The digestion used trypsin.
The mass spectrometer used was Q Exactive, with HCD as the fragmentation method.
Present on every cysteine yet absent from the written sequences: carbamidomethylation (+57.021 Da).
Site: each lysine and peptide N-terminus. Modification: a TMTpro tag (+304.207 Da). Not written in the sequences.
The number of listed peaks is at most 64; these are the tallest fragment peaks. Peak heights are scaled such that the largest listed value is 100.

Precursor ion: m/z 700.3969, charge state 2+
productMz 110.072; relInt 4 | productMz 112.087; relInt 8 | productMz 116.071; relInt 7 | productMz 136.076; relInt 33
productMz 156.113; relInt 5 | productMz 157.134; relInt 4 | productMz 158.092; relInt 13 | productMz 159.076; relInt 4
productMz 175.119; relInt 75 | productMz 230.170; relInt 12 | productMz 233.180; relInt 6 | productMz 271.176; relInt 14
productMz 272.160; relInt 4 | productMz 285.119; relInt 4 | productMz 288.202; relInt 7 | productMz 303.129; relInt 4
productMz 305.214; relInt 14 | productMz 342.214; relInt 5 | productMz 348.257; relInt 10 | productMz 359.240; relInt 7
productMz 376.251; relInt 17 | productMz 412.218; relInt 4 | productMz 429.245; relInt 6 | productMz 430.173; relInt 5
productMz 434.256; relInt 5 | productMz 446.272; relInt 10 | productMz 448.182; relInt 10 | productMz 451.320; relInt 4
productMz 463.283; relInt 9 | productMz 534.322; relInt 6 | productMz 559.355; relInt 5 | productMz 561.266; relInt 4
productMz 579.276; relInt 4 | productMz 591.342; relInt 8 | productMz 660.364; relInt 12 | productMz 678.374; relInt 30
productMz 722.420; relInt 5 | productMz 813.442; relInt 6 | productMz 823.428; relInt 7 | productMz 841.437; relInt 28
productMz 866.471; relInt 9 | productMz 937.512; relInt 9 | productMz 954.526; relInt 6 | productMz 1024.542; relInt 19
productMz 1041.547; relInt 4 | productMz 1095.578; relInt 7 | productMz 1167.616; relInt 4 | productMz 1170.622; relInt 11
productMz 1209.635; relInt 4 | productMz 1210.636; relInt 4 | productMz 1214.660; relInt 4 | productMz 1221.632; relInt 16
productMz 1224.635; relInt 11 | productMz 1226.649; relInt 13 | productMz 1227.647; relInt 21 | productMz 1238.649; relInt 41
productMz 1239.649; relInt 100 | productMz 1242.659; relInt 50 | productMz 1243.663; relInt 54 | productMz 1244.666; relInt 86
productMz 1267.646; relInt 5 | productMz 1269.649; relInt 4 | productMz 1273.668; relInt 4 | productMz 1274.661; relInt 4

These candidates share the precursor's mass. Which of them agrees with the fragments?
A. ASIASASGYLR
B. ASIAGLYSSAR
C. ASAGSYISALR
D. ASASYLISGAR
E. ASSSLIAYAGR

Answer: C (ASAGSYISALR). b and y ions with a match: 6 for A, 5 for B, 17 for C, 7 for D and 5 for E.

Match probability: 99%
Identified fragments: [(112.087, "Imm-R-17"), (136.076, "Imm-Y"), (158.092, "y1-17"), (175.119, "y1"), (271.176, "y2-17"), (272.160, "internal ISA"), (288.202, "y2"), (303.129, "internal SAGS"), (305.214, "tag ion"), (342.214, "y3-17"), (348.257, "a1"), (359.240, "y3"), (376.251, "b1"), (429.245, "y4-17"), (446.272, "y4"), (463.283, "b2"), (534.322, "b3"), (559.355, "y5"), (591.342, "b4"), (660.364, "b5-18"), (678.374, "b5"), (722.420, "y6"), (813.442, "a6"), (823.428, "b6-18"), (841.437, "b6"), (866.471, "y8"), (937.512, "y9"), (954.526, "b7"), (1024.542, "y10"), (1041.547, "b8")]